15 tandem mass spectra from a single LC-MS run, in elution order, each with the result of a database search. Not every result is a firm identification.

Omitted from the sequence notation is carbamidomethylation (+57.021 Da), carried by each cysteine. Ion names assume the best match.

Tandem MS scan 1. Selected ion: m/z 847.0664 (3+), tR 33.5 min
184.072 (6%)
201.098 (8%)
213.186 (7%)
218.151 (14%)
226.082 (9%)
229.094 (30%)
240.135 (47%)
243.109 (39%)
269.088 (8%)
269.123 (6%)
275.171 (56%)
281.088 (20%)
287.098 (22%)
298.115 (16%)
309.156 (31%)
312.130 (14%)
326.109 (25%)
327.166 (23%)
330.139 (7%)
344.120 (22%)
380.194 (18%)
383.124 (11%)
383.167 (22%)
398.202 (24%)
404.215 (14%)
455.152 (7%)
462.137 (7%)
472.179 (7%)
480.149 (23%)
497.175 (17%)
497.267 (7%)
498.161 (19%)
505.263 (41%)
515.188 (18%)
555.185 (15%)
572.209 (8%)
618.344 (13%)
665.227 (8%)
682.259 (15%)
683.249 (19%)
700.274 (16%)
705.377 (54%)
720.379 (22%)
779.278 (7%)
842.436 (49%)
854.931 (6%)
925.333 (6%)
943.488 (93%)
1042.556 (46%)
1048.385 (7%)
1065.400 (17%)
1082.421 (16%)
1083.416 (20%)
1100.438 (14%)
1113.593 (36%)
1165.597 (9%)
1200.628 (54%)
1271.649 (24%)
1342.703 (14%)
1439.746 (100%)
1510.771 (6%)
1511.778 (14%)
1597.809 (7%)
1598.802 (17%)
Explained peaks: 1439.746 = y15; 943.488 = y9; 275.171 = y3; 705.377 = y7; 1200.628 = y12; 842.436 = y8; 240.135 = internal APA; 1042.556 = y10; 505.263 = y5; 243.109 = internal QN; 1113.593 = y11; 229.094 = b4; 326.109 = b5-H2O; 1271.649 = y13; 398.202 = internal PAASA; 327.166 = internal SAPA; 287.098 = internal N(deam)GN; 344.120 = b5; 720.379 = y15++; 1083.416 = b13-NH3; 498.161 = b7-NH3; 683.249 = b9-NH3; 515.188 = b7; 497.175 = b7-H2O; 700.274 = b9; 1082.421 = b13-H2O; 555.185 = b8-NH3; 682.259 = b9-H2O; 312.130 = internal NQS-H2O; 404.215 = y4; 218.151 = y2; 1342.703 = y14; 1100.438 = b13; 618.344 = y6; 201.098 = a4; 572.209 = b8; 1597.809 = y17; 330.139 = internal NQS; 1510.771 = y16; 854.931 = y18-NH3++; 925.333 = b11-NH3
Putative peptide: GGGGN(deam)GNGQNQSAPAASAVTHSITEGAK, 0.90; alternatively GGGGNGN(deam)GQNQSAPAASAVTHSITEGAK, 0.05
Positional isomers that this scan does not fully resolve.
Modified residues: deamidation on N5
Mass error: +3.1 ppm
Bonds covered: 21 of 27

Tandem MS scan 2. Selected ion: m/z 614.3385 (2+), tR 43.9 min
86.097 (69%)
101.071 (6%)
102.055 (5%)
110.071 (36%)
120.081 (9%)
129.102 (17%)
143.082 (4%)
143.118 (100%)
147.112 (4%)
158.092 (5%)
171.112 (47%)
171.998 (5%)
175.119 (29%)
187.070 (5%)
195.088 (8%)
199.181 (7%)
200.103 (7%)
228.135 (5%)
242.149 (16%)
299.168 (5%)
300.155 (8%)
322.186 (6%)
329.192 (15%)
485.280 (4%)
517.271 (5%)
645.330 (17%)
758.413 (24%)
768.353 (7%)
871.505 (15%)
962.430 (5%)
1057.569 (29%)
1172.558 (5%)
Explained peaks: 143.118 = a2; 86.097 = L/I immonium; 171.112 = b2; 1057.569 = y9; 175.119 = y1; 758.413 = y6; 645.330 = y5; 242.149 = internal IQ; 871.505 = y7; 300.155 = internal GEL; 101.071 = Q immonium; 517.271 = y4; 228.135 = b3; 187.070 = internal GE; 102.055 = E immonium; 158.092 = y1-NH3
Putative peptide: AVGELIQNQ(deam)VR, 0.50; alternatively AVGELIQN(deam)QVR, 0.45
Positional isomers that this scan does not fully resolve.

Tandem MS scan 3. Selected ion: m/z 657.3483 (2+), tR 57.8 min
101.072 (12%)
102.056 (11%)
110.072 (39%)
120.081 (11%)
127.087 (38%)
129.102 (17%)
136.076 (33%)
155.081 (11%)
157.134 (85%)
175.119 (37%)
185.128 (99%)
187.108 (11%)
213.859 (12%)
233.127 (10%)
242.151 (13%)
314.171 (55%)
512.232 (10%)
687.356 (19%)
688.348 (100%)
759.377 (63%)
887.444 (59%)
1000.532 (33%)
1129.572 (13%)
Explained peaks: 688.348 = y6; 185.128 = b2; 157.134 = a2; 759.377 = y7; 887.444 = y8; 314.171 = b3; 127.087 = internal PG-CO; 175.119 = y1; 1000.532 = y9; 1129.572 = y10; 242.151 = internal LQ; 101.072 = Q immonium; 102.056 = E immonium; 155.081 = internal PG
Putative peptide: ALELQAPGVMQ(deam)R, 0.95
Modified residues: deamidation on Q11
Mass error: +0.9 ppm
Bonds covered: 6 of 11

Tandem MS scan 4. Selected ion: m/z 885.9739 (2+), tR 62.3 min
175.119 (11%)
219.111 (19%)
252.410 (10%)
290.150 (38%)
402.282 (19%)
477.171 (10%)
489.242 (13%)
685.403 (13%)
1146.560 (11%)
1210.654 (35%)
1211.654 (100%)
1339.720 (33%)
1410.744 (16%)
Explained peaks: 1211.654 = y10 13C; 290.150 = b3; 1210.654 = y10; 219.111 = b2; 402.282 = y3; 685.403 = y6; 489.242 = b6
Putative peptide: FAAAAGAPWLEAPDVRK at M+1, 0.90
Modified residues: none
Bonds covered: 6 of 16

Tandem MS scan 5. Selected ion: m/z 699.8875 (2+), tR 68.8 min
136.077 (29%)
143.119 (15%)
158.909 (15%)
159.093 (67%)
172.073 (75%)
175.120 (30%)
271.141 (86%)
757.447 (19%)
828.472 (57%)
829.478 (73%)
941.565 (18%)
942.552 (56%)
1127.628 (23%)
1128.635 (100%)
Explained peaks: 1128.635 = y10 13C; 271.141 = b3; 172.073 = b2; 829.478 = y8 13C; 159.093 = W immonium; 828.472 = y8; 175.120 = y1; 1127.628 = y10; 757.447 = y7; 941.565 = y9
Putative peptide: NGVWIANGNLAIR at M+1, 0.99
Modified residues: none
Bonds covered: 6 of 12

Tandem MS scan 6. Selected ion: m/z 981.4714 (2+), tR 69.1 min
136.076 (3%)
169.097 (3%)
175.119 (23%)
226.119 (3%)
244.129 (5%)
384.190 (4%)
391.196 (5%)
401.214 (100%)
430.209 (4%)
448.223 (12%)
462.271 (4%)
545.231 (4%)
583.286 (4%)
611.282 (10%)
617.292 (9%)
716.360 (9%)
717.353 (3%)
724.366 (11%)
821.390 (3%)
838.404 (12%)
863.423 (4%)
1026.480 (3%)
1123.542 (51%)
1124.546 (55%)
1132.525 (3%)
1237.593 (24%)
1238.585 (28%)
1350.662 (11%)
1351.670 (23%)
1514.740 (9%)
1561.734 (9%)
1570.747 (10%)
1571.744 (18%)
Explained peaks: 401.214 = y3; 1124.546 = y9 13C; 1123.542 = y9; 1238.585 = y10; 1351.670 = y11; 175.119 = y1; 1571.744 = y13; 448.223 = b4; 724.366 = b6; 611.282 = b5; 617.292 = y5; 716.360 = y6; 1514.740 = y12; 1561.734 = b13; 391.196 = b3; 244.129 = internal DK; 863.423 = y7; 430.209 = b4-H2O; 384.190 = y3-NH3; 462.271 = internal KGYI; 583.286 = a5; 821.390 = b7-H2O; 1026.480 = y8; 136.076 = Y immonium
Putative peptide: FDKGYIN(deam)PYFVTDPER, 0.45; alternatively FDKGYLN(deam)PYFVTDPER, 0.45
Mass alone cannot separate the I and L versions.

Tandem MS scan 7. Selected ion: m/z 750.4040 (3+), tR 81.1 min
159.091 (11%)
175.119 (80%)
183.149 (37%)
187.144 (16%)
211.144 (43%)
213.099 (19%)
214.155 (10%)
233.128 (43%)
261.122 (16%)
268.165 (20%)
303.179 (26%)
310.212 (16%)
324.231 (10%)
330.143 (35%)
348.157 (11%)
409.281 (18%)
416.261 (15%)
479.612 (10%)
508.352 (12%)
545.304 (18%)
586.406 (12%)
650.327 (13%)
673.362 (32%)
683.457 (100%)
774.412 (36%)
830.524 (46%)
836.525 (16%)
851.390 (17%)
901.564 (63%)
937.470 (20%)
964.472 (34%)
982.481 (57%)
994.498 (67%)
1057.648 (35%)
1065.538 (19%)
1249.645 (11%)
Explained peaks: 175.119 = y1; 994.498 = y8; 211.144 = b2; 183.149 = a2; 774.412 = y6; 330.143 = internal PYS-H2O; 673.362 = y5; 303.179 = y2; 937.470 = y7; 1065.538 = y9; 409.281 = internal PLVV; 545.304 = y4; 310.212 = internal PLV; 836.525 = b9; 416.261 = y3; 508.352 = internal PLVVV; 348.157 = internal PYS; 324.231 = b3
Putative peptide: LPLVVVGSAPYSAGYTQEIQR at M+1, 0.99
Modified residues: none
Bonds covered: 12 of 20

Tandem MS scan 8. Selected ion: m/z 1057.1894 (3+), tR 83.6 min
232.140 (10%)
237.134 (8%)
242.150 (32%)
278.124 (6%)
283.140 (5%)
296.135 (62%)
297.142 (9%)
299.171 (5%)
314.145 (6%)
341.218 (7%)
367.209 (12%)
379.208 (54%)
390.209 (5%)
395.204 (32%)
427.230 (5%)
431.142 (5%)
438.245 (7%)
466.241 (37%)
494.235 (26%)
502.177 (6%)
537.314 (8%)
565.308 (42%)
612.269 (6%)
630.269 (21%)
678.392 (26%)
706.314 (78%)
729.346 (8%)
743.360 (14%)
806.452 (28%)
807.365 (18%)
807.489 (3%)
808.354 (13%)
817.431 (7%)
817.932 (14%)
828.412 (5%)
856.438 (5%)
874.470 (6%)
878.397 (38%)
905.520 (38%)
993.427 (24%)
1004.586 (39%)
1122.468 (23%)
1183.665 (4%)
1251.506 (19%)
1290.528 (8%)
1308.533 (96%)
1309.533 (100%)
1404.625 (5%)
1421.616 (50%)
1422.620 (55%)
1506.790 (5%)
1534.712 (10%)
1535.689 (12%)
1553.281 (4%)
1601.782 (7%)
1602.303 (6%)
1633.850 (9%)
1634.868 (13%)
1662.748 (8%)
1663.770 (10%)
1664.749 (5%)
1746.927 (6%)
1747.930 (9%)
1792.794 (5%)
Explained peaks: 1309.533 = y12 13C; 1308.533 = y12; 706.314 = y6; 296.135 = b3; 1422.620 = y13 13C; 379.208 = y3; 1421.616 = y13; 565.308 = b6; 1004.586 = b10; 878.397 = y8; 905.520 = b9; 466.241 = b5; 242.150 = internal LQ; 395.204 = b4; 806.452 = b8; 678.392 = b7; 494.235 = y4; 993.427 = y9; 1122.468 = y10; 1251.506 = y11; 807.365 = y7; 817.932 = b16++ 13C; 367.209 = a4; 1534.712 = y14; 232.140 = y2; 1633.850 = b16; 1747.930 = b17 13C; 237.134 = internal HV; 1290.528 = y12-H2O; 537.314 = a6; 1662.748 = y16; 341.218 = internal VLQ; 817.431 = b16++; 438.245 = a5; 1746.927 = b17; 278.124 = b3-H2O; 431.142 = internal DEEG
Putative peptide: TGHVAVLQVVKDEEGAIIGEEDATPDDFGR at M+2, 0.99
Modified residues: none
Bonds covered: 21 of 29

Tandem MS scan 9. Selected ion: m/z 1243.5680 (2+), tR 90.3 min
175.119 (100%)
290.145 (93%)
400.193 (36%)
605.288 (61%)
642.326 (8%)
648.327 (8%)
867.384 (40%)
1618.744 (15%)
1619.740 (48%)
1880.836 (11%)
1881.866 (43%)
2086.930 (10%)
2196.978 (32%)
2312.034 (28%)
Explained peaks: 175.119 = y1; 290.145 = y2; 605.288 = y5; 1619.740 = b14 13C; 867.384 = y7; 400.193 = b3; 1618.744 = b14; 1880.836 = b16; 642.326 = b5
Putative peptide: RQDEIGTPFCVTVDFDSLDDR at M+1, 0.75; alternatively RQ(deam)DEIGTPFCVTVDFDSLDDR, 0.10
A deamidated peptide is hard to tell from a heavier isotope of the unmodified one.

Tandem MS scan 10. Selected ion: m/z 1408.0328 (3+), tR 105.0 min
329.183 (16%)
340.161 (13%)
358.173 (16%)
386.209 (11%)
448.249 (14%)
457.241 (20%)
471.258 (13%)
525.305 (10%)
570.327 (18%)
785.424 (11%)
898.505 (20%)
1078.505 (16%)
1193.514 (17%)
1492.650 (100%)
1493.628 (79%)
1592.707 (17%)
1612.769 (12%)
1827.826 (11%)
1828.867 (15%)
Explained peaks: 1492.650 = y13; 898.505 = b10; 457.241 = b6; 570.327 = b7; 1193.514 = y10; 1078.505 = y9; 329.183 = b4; 448.249 = y4; 1612.769 = y29++; 1827.826 = y16; 386.209 = b5; 785.424 = b9
Putative peptide: AAVSGAISQLVGLEVVEVN(deam)VEVNDVHVPSDDKDEEESRVS at M+1, 0.40; alternatively AAVSGAISQLVGLEVVEVNVEVN(deam)DVHVPSDDKDEEESRVS at M+1, 0.35; alternatively AAVSGAISQLVGLEVVEVNVEVNDVHVPSDDKDEEESRVS at M+2, 0.15
A deamidated peptide is hard to tell from a heavier isotope of the unmodified one.

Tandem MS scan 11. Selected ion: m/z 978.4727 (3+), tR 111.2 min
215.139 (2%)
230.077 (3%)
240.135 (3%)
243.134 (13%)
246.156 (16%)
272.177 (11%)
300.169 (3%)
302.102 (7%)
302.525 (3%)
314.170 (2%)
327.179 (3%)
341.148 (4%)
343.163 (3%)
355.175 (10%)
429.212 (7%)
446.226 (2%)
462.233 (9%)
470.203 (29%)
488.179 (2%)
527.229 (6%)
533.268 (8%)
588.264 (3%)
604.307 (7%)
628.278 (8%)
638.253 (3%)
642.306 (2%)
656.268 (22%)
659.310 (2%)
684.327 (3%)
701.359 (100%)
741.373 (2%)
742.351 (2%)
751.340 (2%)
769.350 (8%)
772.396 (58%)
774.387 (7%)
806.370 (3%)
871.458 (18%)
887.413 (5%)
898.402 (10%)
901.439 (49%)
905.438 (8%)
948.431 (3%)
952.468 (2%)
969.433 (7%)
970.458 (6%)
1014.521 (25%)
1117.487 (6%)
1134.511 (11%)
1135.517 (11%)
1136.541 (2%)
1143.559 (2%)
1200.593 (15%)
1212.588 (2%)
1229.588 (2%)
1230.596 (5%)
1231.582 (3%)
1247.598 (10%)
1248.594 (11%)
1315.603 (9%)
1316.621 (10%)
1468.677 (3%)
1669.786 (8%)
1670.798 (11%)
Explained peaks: 246.156 = y2; 1135.517 = b9 13C; 1134.511 = b9; 1248.594 = b10 13C; 272.177 = a2; 1247.598 = b10; 905.438 = b7; 429.212 = b3; 1117.487 = b9-NH3; 887.413 = b7-H2O; 1230.596 = b10-H2O 13C; 300.169 = b2; 806.370 = b6; 1136.541 = y21++; 1229.588 = b10-H2O; 659.310 = b5
Putative peptide: WIETEFVNDIPAWDGELEAPTAAEAR at M+3, 0.75

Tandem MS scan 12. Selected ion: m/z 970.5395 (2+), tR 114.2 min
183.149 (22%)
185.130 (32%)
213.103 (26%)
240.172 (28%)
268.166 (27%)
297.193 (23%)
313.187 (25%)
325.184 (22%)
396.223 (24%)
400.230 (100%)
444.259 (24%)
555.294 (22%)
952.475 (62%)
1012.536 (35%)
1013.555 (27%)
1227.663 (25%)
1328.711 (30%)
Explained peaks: 400.230 = y4; 1012.536 = y10; 185.130 = b2; 268.166 = internal VPA; 313.187 = b3; 325.184 = internal VPAG
Putative peptide: IAQWLTTLIDEGVVPAGR at M+1, 0.60

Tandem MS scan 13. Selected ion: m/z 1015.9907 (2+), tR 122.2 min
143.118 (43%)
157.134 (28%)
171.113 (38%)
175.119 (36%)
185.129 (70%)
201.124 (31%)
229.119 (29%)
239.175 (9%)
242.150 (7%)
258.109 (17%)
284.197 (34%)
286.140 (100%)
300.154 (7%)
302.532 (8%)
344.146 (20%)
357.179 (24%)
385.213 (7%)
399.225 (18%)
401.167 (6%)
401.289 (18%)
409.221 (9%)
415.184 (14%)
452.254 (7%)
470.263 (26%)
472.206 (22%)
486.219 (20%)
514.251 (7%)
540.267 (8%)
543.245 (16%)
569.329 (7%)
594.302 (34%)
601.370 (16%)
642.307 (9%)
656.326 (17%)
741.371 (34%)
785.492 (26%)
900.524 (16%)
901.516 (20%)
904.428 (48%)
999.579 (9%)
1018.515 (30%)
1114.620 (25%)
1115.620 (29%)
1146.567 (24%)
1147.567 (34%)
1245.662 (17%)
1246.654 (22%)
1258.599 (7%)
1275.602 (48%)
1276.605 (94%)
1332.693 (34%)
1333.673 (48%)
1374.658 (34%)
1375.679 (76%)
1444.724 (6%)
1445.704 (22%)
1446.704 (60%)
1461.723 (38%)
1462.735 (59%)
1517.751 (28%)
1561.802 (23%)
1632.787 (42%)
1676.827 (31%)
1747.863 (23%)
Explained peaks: 286.140 = b3; 1276.605 = y10 13C; 1446.704 = y12 13C; 1275.602 = y10; 904.428 = y7; 143.118 = a2; 171.113 = b2; 175.119 = y1; 741.371 = y6; 1147.567 = y9 13C; 1374.658 = y11; 594.302 = y5; 357.179 = internal DAAV; 1146.567 = y9; 1445.704 = y12; 344.146 = internal DID; 399.225 = b4; 258.109 = internal DAA; 656.326 = b7; 415.184 = internal DIDA; 409.221 = y3; 300.154 = internal IDA; 242.150 = internal AAV; 514.251 = b5
Putative peptide: GIDIDAAVEEIYFGQFSR at M+1, 0.40

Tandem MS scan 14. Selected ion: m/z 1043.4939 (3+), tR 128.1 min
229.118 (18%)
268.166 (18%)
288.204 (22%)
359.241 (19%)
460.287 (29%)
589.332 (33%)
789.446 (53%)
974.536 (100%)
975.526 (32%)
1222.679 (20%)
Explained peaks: 974.536 = y9; 789.446 = y7; 589.332 = y5; 460.287 = y4; 288.204 = y2; 359.241 = y3; 229.118 = b2
Putative peptide: DISCNLGSMNIALSM(ox)DADDLGQTVETAIR at M+2, 0.45; alternatively DISCNLGSM(ox)NIALSMDADDLGQTVETAIR at M+2, 0.40
Positional isomers that this scan does not fully resolve.

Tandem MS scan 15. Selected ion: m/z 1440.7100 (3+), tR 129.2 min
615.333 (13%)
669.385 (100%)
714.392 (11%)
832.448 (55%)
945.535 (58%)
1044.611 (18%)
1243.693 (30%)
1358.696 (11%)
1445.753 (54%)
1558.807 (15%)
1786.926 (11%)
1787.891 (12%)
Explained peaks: 669.385 = y5; 945.535 = y7; 832.448 = y6; 1445.753 = y12; 1243.693 = y10; 1044.611 = y8; 1558.807 = y13; 615.333 = b6; 1358.696 = y11; 1786.926 = y15; 714.392 = b7
Putative peptide: TLLDTAVQQEGDEQQKTWDQAFDLLSDQAVLYPLFHR at M+1, 0.35; alternatively TLLDTAVQ(deam)QEGDEQQKTWDQAFDLLSDQAVLYPLFHR, 0.10; alternatively TLLDTAVQQEGDEQQKTWDQ(deam)AFDLLSDQAVLYPLFHR, 0.10; alternatively TLLDTAVQQEGDEQQ(deam)KTWDQAFDLLSDQAVLYPLFHR, 0.10
A deamidated peptide is hard to tell from a heavier isotope of the unmodified one.

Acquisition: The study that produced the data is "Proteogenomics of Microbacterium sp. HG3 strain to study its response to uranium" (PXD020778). Species of origin: Microbacterium sp. Experimental condition: strain: HG3. The protease here was trypsin. Run on Q Exactive HF.